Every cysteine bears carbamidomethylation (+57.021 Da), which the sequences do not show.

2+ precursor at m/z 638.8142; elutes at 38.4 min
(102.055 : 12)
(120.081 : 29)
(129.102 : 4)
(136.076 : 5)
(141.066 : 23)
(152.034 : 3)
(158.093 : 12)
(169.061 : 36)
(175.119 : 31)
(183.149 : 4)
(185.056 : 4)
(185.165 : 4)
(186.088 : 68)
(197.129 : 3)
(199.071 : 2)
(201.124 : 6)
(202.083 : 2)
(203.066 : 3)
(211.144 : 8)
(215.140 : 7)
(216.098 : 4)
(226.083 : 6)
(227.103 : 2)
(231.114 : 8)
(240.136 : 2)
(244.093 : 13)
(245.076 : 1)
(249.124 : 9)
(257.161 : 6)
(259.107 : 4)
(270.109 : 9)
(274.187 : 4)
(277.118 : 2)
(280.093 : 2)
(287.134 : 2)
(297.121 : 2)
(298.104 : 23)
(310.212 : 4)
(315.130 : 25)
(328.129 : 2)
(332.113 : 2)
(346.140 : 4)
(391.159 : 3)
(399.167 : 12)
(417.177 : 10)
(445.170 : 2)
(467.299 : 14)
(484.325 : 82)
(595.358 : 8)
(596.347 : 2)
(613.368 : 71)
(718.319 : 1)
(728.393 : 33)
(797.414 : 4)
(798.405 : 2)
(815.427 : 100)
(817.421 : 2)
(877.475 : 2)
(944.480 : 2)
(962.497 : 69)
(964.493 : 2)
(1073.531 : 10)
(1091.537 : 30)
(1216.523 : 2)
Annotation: 175.119 y1; 274.187 y2; 484.325 y4; 613.368 y5; 728.393 y6; 815.427 y7; 962.497 y8; 1091.537 y9; 186.088 b2; 315.130 b3; 257.161 y2-NH3; 467.299 y4-NH3; 595.358 y5-H2O; 797.414 y7-H2O; 798.405 y7-NH3; 944.480 y8-H2O; 1073.531 y9-H2O; 169.061 b2-NH3; 297.121 b3-H2O; 298.104 b3-NH3; 445.170 b4-NH3; 158.093 a2; 287.134 a3; 183.149 int(PL-CO); 185.056 int(SD-H2O); 203.066 int(SD); 211.144 int(PL); 216.098 int(NE-CO); 226.083 int(NE-H2O); 227.103 int(EP); 244.093 int(NE); 245.076 int(DE); 249.124 int(EF-CO); 259.107 int(EF-H2O); 277.118 int(EF); 310.212 int(PLV); 391.159 int(NEF); 102.055 imm E; 120.081 imm F
Peptide matches:
  ANEFSDEPLVR: 99%
Modifications: none
Elemental formula: C55H85N15O20
Theoretical neutral mass: 1275.6095 Da
Explained intensity: 86%
Bond coverage: 8 of 10
Protein: TldD/PmbA (TPE_2187, S6A4Q5)

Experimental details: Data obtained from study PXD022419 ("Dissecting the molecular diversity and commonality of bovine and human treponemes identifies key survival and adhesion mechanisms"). The sample: organism: Treponema pedis; material: cell pellet. Proteins were digested with trypsin. Which instrument? Q Exactive.